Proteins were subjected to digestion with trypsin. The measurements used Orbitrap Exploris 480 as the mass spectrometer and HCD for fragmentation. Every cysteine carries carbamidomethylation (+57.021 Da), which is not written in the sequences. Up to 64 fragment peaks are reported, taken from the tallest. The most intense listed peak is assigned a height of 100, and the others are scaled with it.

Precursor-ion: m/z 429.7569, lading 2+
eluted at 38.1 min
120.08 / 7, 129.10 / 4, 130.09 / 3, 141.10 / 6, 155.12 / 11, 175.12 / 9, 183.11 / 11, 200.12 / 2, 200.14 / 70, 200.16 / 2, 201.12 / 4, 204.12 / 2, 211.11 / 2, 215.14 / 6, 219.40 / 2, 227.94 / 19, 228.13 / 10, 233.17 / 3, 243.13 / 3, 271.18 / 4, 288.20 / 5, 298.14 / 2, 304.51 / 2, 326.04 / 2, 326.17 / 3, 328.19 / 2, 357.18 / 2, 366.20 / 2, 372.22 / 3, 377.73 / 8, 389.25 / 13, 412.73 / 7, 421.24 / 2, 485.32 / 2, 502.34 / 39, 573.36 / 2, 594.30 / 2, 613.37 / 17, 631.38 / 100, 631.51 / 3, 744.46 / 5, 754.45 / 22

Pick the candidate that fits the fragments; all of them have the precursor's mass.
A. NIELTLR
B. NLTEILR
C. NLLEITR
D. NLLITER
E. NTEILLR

A
The b and y ion matches total 8 for A, 5 for B, 5 for C, 4 for D and 3 for E.

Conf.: 99%
Identified fragments:
631.38	y5+
200.14	a2+
502.34	y4+
613.37	y5-H2O+
389.25	y3+
228.13	b2+
175.12	y1+
215.14	internal LT
288.20	y2+
744.46	y6+
271.18	y2-NH3+
243.13	internal IE
372.22	y3-NH3+
357.18	b3+
211.11	b2-NH3+
421.24	prec-NH3++